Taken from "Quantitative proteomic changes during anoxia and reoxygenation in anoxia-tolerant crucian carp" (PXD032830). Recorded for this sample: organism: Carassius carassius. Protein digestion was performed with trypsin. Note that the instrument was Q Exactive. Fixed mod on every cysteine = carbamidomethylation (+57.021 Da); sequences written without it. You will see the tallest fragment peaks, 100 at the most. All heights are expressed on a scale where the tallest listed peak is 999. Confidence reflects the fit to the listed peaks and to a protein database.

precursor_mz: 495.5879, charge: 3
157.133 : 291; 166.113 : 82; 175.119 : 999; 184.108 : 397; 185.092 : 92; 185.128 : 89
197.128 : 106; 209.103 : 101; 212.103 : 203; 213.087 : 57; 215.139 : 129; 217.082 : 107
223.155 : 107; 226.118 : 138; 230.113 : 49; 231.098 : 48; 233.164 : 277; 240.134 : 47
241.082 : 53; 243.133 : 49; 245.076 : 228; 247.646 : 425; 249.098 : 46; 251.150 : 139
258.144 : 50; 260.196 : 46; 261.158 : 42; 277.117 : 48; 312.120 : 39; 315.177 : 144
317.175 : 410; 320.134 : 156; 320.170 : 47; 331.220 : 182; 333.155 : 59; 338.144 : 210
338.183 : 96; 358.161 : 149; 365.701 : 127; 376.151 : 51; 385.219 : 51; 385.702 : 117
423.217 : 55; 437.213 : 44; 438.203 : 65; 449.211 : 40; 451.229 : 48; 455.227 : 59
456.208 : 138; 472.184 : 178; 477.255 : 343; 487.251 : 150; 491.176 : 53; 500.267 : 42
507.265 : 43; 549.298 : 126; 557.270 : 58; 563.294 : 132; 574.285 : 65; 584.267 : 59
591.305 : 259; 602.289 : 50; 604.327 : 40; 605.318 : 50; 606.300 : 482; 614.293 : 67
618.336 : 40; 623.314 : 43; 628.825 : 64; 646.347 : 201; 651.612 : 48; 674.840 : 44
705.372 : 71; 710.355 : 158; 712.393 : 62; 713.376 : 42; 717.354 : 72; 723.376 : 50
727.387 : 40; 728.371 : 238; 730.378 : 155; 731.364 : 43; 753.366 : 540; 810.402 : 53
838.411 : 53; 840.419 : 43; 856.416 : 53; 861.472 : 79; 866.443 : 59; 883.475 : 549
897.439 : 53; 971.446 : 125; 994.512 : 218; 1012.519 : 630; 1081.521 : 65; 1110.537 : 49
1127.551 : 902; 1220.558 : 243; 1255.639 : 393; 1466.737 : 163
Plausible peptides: {"QTKDELFEYRR": 0.99}
Modifications: none
Molecular formula: C65H101N19O21
Monoisotopic mass: 1483.7419 Da
Explained intensity: 53%
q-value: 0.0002
Peak labels: y2²⁺ at 166.113 | y1 at 175.119 | b2-H2O at 212.103 | b2-NH3 at 213.087 | int. EL-CO at 215.139 | int. DE-CO at 217.082 | b2 at 230.113 | int. LF-CO at 233.164 | int. EL at 243.133 | int. DE at 245.076 | y3²⁺ at 247.646 | int. LF at 261.158 | int. FE at 277.117 | int. YR at 320.170 | y2 at 331.220 | int. DEL at 358.161 | y5²⁺ at 385.702 | int. EYR at 449.211 | b4-H2O at 455.227 | b4-NH3 at 456.208 | y3-NH3 at 477.255 | b5-H2O at 584.267 | y4-H2O at 605.318 | y4-NH3 at 606.300 | y5-NH3 at 753.366 | y6-NH3 at 866.443 | y6 at 883.475 | y7-H2O at 994.512 | y7 at 1012.519 | y8 at 1127.551 | y9 at 1255.639